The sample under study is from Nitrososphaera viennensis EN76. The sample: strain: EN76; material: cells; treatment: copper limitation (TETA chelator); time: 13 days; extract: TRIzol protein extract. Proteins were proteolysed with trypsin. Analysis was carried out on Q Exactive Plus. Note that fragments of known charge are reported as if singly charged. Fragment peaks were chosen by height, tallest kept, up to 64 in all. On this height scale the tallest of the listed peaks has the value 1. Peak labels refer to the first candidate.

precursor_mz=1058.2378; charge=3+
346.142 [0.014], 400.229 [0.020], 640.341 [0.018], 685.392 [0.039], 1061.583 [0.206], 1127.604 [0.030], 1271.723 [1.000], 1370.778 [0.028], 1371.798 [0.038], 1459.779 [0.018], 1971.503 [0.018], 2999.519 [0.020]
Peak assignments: y12 1271.723; y10 1061.583; b6 685.392; b10 1127.604; y13 1370.778; y3 400.229
Peptide: QSLDKLEELAAFESQLVPLPAAHTLAPQR - about even, 60%; another sequence or form - about even, 40%
Neutral mass: 3171.692 Da